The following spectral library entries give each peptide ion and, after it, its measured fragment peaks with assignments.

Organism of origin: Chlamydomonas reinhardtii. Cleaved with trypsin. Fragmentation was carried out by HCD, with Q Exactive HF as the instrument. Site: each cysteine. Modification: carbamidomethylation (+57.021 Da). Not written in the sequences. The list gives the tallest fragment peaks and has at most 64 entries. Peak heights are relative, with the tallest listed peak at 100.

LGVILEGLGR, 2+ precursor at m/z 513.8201
101.071 21; 102.056 13 = imm E; 103.041 7; 110.072 32; 111.044 10; 113.060 19; 120.081 60; 129.055 17;
129.066 9; 129.091 24; 129.102 65; 130.086 15; 131.070 62; 136.076 42; 143.118 8 = a2; 147.102 100;
147.113 17; 149.081 38; 157.097 9; 157.133 13; 159.091 8; 169.085 7; 170.060 8; 171.100 13;
171.113 31 = b2; 175.119 41 = y1; 178.909 9; 185.116 13; 185.130 11; 185.165 22; 187.097 16; 197.128 16;
199.180 15; 201.124 14; 203.127 26; 205.106 11; 207.113 30; 213.159 15; 225.122 10; 225.160 14;
227.175 16; 232.140 10 = y2; 233.165 14; 235.108 15; 242.150 8; 270.182 64 = b3; 277.163 7; 288.204 12;
295.173 9; 300.157 10 = int(LEG); 303.143 17; 324.953 7; 338.181 20; 355.269 14; 402.247 48 = y4; 440.935 8;
476.432 7; 531.288 55 = y5; 644.373 99 = y6; 757.453 48 = y7; 792.398 9; 856.519 9 = y8; 913.534 21 = y9; 1003.703 8
Estimated probability: 99%

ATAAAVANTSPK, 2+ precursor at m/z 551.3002
100.076 7; 104.053 7; 110.072 16; 112.087 7; 115.087 10; 120.081 7; 129.102 100 = y1-H2O; 130.086 7 = y1-NH3;
133.043 8; 136.076 9; 143.082 14; 145.097 11 = a2; 147.101 14; 147.113 18 = y1; 155.081 21 = b2-H2O; 158.092 8;
167.056 9; 173.092 12 = b2; 175.119 69; 181.097 5; 186.087 6; 199.180 7; 214.118 7 = int(AAA); 218.150 11;
225.043 11; 226.044 7; 226.119 25 = b3-H2O; 230.112 7; 233.165 6; 239.094 27; 241.092 7; 244.130 11 = b3;
244.166 15 = y2; 249.160 6; 250.163 7; 257.161 21; 262.162 7; 263.139 24; 271.120 10; 272.106 8;
272.171 22; 277.154 12; 278.157 14; 289.132 24; 297.155 7 = b4-H2O; 299.061 7; 331.198 6 = y3; 333.201 6;
334.202 6; 423.168 7; 495.776 8; 534.315 16; 617.323 15 = y6; 716.396 12 = y7; 733.405 7; 768.235 11;
787.431 12 = y8; 788.417 7; 858.470 11 = y9; 859.460 6; 862.449 17; 874.398 6; 875.408 8; 929.496 6 = y10
Estimated probability: 99%